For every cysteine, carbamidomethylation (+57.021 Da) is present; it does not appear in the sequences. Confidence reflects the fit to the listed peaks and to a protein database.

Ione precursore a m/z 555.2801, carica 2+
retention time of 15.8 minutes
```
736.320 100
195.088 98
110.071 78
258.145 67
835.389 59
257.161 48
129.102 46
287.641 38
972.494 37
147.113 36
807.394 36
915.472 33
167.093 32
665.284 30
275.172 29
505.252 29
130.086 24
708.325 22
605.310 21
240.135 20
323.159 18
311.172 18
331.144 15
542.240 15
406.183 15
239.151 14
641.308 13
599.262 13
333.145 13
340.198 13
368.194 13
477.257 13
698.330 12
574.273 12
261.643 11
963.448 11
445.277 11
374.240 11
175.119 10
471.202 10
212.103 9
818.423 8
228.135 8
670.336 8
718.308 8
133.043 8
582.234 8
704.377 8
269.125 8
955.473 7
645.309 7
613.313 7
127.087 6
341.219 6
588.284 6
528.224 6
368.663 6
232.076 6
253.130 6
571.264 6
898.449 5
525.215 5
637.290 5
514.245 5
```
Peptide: HGPNVCAVQK, 0.99
Elemental formula: C46H76N16O14S | Precursor error: +0.8 ppm | Protein match: Transforming growth factor-beta-induced protein ig-h3 (TGFBI, Q15582) | Precursor neutral mass: 1108.546 Da
Peak annotations: 110.071: immonium H; 129.102: y1-H2O; 130.086: y1-NH3; 133.043: immonium C(cam); 147.113: y1; 167.093: a2; 195.088: b2; 212.103: internal PN; 228.135: internal VQ; 232.076: internal CA; 253.130: b5++; 257.161: y2-H2O; 258.145: y2-NH3; 269.125: internal GPN; 275.172: y2; 311.172: internal PNV; 331.144: internal VCA; 333.145: b6++; 368.194: internal GPNV; 368.663: b7++; 374.240: y3; 406.183: b4; 445.277: y4; 471.202: internal PNVC; 477.257: a5; 505.252: b5; 542.240: internal PNVCA; 588.284: y5-NH3; 605.310: y5; 637.290: a6; 641.308: internal PNVCAV; 665.284: b6; 704.377: y6; 708.325: a7; 718.308: b7-H2O; 736.320: b7; 807.394: a8; 818.423: y7; 835.389: b8; 898.449: y8-NH3; 915.472: y8; 955.473: y9-NH3; 963.448: b9; 972.494: y9

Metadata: Organism(s): Homo sapiens. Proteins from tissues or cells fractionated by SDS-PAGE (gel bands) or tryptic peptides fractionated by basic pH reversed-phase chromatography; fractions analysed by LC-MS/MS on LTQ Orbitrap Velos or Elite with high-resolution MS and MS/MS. The sample: clinical group: histologically normal; time: adult; material: pancreas; extract: basic reversed-phase peptide fractionation; method: basic reversed-phase fractionation, LTQ Orbitrap Elite; fraction: 22. The experiment used HCD for fragmentation.